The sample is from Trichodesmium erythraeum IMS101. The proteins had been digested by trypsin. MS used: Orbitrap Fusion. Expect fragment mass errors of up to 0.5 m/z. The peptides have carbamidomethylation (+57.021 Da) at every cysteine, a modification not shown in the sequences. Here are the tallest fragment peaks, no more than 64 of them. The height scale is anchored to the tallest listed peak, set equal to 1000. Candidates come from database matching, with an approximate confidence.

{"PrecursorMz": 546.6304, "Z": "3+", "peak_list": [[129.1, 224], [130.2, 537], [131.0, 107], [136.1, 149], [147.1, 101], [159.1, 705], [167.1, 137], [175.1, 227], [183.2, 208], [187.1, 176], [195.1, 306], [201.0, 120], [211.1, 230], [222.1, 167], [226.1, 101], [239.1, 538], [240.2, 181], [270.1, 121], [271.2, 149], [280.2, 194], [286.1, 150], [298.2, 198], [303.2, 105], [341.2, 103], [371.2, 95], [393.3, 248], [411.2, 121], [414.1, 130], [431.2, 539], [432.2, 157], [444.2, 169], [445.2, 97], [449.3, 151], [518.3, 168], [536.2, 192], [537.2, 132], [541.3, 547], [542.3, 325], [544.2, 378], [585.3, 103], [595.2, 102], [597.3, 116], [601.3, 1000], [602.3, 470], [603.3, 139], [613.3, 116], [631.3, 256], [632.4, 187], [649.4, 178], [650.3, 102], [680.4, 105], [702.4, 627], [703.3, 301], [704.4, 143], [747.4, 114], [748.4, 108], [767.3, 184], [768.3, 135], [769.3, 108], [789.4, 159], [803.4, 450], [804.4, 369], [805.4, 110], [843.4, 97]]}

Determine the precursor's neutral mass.
Take the m/z, subtract 1.00728, multiply what remains by 3, and you get 1636.869 Da.

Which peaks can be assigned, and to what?
175.1,y1
303.2,y2
431.2,y3
544.2,y4
601.3,y5
702.4,y6
803.4,y7
239.1,b2
449.3,b4
536.2,b5
649.4,b6
286.1,y2-17
414.1,y3-17
631.3,b6-18
211.1,a2
159.1,imm W
432.2,y3 M+1
602.3,y5 M+1
703.3,y6 M+1

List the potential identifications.
THPLSLWTTGLQQR [almost certain]

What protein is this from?
Acetolactate synthase, large subunit (Tery_1928, Q113Z1), residues 240 to 253.

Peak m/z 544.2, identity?
m/z 544.2 is assigned as y4, that is, the last 4 residues (LQQR), charge 1+.